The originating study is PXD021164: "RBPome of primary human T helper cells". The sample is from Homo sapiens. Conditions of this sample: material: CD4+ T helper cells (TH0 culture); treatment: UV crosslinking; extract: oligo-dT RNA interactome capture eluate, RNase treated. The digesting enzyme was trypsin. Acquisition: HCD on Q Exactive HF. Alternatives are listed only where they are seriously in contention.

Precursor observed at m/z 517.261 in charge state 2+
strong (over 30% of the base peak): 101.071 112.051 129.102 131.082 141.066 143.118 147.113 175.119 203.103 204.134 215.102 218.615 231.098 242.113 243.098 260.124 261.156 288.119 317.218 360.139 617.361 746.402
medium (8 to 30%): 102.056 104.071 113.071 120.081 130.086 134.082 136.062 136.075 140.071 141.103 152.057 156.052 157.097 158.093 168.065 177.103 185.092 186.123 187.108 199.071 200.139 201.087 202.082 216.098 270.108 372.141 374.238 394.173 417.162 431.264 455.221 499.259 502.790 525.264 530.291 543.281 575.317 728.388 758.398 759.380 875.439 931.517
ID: [+57.0215]-TEEVKQDK
Match confidence: 45%
Next best: SAEEVEEIK - 25%; TE[+57.0215]EVKQDK - 15%
Precursor neutral mass: 1032.507 Da
Assigned peaks, assuming the first: 101.071 Q immonium, 102.056 E immonium, 129.102 y1-H2O+, 130.086 y1-NH3+, 131.082 a1+, 147.113 y1+, 260.124 a2+, 270.108 b2-H2O+, 288.119 b2+, 417.162 b3+, 617.361 y5+, 728.388 y6-H2O+, 746.402 y6+, 875.439 y7+